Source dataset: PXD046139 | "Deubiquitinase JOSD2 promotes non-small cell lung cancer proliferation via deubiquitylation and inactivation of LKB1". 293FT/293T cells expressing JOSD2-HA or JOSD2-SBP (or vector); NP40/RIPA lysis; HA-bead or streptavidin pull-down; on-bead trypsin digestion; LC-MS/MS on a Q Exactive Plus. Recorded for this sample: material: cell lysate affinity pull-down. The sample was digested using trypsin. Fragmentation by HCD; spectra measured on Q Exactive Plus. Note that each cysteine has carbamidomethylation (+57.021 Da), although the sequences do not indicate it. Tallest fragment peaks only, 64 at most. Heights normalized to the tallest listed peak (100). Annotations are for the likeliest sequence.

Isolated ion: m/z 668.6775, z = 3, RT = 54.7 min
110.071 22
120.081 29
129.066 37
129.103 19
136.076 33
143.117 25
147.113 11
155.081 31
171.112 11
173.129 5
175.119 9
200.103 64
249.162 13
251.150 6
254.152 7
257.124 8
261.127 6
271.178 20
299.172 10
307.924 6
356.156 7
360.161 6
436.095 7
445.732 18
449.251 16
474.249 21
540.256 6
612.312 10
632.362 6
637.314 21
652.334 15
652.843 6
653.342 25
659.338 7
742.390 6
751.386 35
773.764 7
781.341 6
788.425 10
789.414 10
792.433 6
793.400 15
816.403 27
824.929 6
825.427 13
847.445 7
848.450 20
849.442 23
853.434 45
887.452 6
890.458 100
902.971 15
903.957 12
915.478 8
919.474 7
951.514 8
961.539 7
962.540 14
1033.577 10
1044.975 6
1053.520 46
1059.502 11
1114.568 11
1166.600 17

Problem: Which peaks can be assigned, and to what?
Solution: Imm-H at 110.071; Imm-F at 120.081; b_2 at 129.066; Imm-Y at 136.076; int. AV-CO at 143.117; int. PG at 155.081; int. AV at 171.112; y_1 at 175.119; b_3 at 200.103; int. HL at 251.150; int. PGV at 254.152; a_4 at 271.178; b_4 at 299.172; y_8++ at 445.732; int. PTHL at 449.251; y_4 at 474.249; int. PTHLY at 612.312; y_5 at 637.314; y_11++ at 652.334; y_13++ at 751.386; y_7 at 793.400; y_14-NH3++ at 816.403; y_15++ at 853.434; y_8 at 890.458; y_16++ at 902.971; b_10 at 951.514; y_9 at 1053.520; b_11 at 1114.568; y_10 at 1166.600

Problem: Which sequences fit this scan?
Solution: GAAVGFPTHLYPGVYPAMR (99%)

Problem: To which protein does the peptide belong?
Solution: Coiled-coil domain-containing protein 71 (CCDC71, Q8IV32), residues 156 to 174.

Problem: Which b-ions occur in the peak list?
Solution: b2, b3, b4, b10 and b11.

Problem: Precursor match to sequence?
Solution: Since the calculated m/z is 668.6769, the error works out to +1.0 ppm.